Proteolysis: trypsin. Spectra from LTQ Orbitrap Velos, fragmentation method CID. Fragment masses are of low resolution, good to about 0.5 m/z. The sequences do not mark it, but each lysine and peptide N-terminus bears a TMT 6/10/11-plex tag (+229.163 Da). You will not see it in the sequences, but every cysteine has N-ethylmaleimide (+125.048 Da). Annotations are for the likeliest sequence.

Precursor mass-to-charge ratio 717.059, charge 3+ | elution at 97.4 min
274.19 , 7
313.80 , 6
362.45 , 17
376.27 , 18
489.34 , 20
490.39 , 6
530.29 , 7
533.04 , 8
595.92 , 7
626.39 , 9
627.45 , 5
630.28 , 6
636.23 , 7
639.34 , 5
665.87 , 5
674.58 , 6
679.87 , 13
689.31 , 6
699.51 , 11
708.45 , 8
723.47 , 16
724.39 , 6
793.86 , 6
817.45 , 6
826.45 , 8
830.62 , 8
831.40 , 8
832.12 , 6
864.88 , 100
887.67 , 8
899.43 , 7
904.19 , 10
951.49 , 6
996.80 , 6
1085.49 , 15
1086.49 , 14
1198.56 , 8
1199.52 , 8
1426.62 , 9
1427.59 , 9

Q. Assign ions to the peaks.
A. {"y1 +K": 376.27, "y2 +L": 489.34, "y3 +H": 626.39, "y3^2": 313.80, "y4 +P": 723.47, "y4^2": 362.45, "y5 +C": 951.49, "y6^2 +L": 533.04, "y12^2": 904.19, "b3 +LCQ": 699.51, "b5 +SL": 899.43, "b7 +GE": 1085.49, "b8 +L": 1198.56, "b9 +C": 1426.62, "b11^2 +PH": 831.40, "b12^2 +L": 887.67, "y2 13C": 490.39, "y4 13C": 724.39, "b8 13C": 1199.52, "b9 13C": 1427.59}

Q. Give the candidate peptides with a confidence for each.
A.
1. LCQSLGELCPHLK [very strong]

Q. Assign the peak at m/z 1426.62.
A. m/z 1426.62 is identified as b9, representing the first 9 residues (LCQSLGELC), charge 1+.

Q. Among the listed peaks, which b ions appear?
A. b3, b5, b7, b8, b9, b11 and b12.